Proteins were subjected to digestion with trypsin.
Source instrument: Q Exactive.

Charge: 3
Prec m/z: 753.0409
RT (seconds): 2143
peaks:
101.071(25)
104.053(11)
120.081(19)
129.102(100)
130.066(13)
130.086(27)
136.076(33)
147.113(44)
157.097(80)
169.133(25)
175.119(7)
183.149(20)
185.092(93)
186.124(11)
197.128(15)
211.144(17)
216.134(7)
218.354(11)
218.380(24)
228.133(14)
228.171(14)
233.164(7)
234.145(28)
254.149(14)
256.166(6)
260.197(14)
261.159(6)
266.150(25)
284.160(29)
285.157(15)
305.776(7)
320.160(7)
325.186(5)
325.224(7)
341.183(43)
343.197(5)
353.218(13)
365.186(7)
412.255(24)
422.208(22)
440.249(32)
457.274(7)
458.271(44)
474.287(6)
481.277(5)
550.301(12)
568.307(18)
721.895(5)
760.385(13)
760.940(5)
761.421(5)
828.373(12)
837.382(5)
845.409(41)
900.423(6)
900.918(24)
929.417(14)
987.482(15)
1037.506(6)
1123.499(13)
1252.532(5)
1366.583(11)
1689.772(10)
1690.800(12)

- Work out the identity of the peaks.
  147.113 -> y1+; 234.145 -> y2+; 365.186 -> y3+; 422.208 -> y4+; 828.373 -> y7+; 929.417 -> y8+; 1123.499 -> y9+; 1252.532 -> y10+; 1366.583 -> y11+; 845.409 -> y14++; 987.482 -> y17++; 185.092 -> b2+; 284.160 -> b3+; 341.183 -> b4+; 440.249 -> b5+; 568.307 -> b6+; 129.102 -> y1-H2O+; 130.086 -> y1-NH3+; 216.134 -> y2-H2O+; 900.423 -> y15-H2O++; 900.918 -> y15-NH3++; 266.150 -> b3-H2O+; 550.301 -> b6-H2O+; 761.421 -> b8-NH3+; 157.097 -> a2+; 256.166 -> a3+; 412.255 -> a5+; 169.133 -> internal-PV-CO; 183.149 -> internal-PI-CO; 197.128 -> internal-PV; 211.144 -> internal-PI; 228.133 -> internal-VQ; 254.149 -> internal-PVG; 285.157 -> internal-GVQ; 325.186 -> internal-VQP; 353.218 -> internal-PVGV; 481.277 -> internal-PVGVQ; 101.071 -> Q immonium; 104.053 -> M immonium; 120.081 -> F immonium

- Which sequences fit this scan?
  SPVGVQPILNEH(cam)TFC(cam)VGMSK (confidence 90%)

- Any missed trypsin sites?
  None.

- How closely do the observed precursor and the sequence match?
  The m/z should be 753.0416 in theory, so the error is -1.0 ppm.

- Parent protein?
  Haptoglobin-related protein (HPR, P00739), residues 268 to 287.